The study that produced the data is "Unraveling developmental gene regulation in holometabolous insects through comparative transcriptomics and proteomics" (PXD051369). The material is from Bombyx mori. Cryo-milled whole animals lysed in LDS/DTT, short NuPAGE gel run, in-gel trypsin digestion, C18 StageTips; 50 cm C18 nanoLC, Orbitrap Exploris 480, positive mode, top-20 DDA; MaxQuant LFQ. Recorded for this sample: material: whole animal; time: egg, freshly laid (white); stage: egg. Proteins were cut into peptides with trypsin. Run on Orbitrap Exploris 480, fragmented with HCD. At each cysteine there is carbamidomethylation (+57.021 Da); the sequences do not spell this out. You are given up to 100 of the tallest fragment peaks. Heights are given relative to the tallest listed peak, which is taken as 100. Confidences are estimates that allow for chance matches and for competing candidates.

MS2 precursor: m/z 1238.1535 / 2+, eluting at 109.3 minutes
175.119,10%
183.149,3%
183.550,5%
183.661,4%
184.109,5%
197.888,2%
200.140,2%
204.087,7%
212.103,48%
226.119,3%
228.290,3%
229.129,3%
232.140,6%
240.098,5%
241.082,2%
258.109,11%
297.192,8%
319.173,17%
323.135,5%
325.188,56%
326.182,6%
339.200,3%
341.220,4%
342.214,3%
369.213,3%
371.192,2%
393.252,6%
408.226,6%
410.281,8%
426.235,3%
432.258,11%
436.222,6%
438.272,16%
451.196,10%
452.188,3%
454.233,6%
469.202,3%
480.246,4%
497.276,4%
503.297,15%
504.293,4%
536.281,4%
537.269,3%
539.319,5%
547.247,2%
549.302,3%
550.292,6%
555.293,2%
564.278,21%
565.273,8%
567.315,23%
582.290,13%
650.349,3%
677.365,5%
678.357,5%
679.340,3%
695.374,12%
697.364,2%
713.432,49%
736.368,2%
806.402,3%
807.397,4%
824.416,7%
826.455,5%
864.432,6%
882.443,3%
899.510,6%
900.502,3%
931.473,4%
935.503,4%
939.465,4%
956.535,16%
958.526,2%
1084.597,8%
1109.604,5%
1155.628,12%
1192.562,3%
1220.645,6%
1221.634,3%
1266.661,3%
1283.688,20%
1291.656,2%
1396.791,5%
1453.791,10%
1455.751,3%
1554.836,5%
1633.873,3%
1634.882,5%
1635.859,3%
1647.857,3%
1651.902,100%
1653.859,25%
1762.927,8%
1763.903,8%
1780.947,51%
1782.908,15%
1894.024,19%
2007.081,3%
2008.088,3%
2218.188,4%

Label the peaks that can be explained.
y1+ at 175.119, internal PN-CO at 184.109, internal PN at 212.103, internal QP at 226.119, y2+ at 232.140, b2-H2O+ at 240.098, b2-NH3+ at 241.082, b2+ at 258.109, y3+ at 319.173, internal PNL at 325.188, internal NLI at 341.220, internal PTGI at 369.213, y4+ at 432.258, internal PNLI at 438.272, b4-H2O+ at 451.196, b4+ at 469.202, internal PTGIQ at 497.276, y5+ at 503.297, internal PIALSG at 539.319, b5-H2O+ at 564.278, internal PNLIE at 567.315, b5+ at 582.290, b6-H2O+ at 677.365, b6+ at 695.374, y7+ at 713.432, b7-H2O+ at 806.402, b7-NH3+ at 807.397, b7+ at 824.416, y16++ at 826.455, y8+ at 899.510, y9+ at 956.535, y10+ at 1084.597, y21++ at 1109.604, y11+ at 1155.628, y12-NH3+ at 1266.661, y12+ at 1283.688, y13+ at 1396.791, y14+ at 1453.791, y15+ at 1554.836, y16-H2O+ at 1633.873, y16-NH3+ at 1634.882, y16+ at 1651.902, y17-H2O+ at 1762.927, y17-NH3+ at 1763.903, y17+ at 1780.947, y18+ at 1894.024, y21+ at 2218.188

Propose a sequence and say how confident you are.
EQPNLIEPTGIQAQGWPIALSGR
Posterior probability: 99%

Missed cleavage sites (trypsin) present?
None present.

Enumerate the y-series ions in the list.
y1, y2, y3, y4, y5, y7, y8, y9, y10, y11, y12, y13, y14, y15, y16, y17, y18 and y21.

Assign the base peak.
Peak m/z 1651.902 -> y16+: the last 16 residues (PTGIQAQGWPIALSGR), charge 1+.

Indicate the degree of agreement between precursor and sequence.
Theoretical m/z 1238.1532; mass error +0.3 ppm.